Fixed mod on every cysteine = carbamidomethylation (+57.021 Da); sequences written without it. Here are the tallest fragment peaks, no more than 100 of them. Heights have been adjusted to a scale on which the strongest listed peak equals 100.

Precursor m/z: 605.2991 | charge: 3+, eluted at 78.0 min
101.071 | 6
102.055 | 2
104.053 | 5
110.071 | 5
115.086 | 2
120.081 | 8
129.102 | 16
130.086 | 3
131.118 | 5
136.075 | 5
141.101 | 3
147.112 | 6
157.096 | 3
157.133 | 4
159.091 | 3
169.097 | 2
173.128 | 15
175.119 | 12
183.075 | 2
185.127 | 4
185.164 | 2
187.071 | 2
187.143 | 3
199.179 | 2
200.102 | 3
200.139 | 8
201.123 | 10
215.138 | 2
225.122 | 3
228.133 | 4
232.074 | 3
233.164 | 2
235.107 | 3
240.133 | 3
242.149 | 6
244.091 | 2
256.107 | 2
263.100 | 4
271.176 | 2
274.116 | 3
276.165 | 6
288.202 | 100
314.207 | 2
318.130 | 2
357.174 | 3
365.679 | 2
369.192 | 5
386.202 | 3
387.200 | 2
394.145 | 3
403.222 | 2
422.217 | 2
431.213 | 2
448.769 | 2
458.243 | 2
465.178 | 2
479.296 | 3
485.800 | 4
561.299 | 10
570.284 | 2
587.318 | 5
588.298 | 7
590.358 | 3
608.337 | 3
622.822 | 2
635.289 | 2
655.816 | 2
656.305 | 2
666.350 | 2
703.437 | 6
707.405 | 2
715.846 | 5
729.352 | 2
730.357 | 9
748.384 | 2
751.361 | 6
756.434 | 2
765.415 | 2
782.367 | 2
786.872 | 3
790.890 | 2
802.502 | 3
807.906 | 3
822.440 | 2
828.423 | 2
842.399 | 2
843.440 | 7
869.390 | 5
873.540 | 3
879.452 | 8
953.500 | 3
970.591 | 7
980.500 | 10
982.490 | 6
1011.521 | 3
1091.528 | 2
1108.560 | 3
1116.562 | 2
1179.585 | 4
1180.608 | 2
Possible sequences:
* IQDFMAQTGDVEFGKK, 99%
Mods: none; Chemical formula: C80H124N20O26S; Calculated monoisotopic mass: 1812.8716 Da; Bond coverage: 12 of 15; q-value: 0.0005
What each peak is:
101.071: immonium Q
102.055: immonium E
104.053: immonium M
120.081: immonium F
129.102: y1-H2O+
130.086: y1-NH3+
147.112: y1+
225.122: b2-NH3+
242.149: b2+
357.174: b3+
479.296: y4+
608.337: y5+
635.289: b5+
655.816: y12++
707.405: y6+
729.352: y13++
786.872: y14++
822.440: y7+
879.452: y8+
980.500: y9+
1091.528: y10-NH3+
1108.560: y10+
1179.585: y11+

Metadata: Proteolytic enzyme: trypsin. For these measurements the instrument was Orbitrap Exploris 480 and fragmentation was done by HCD.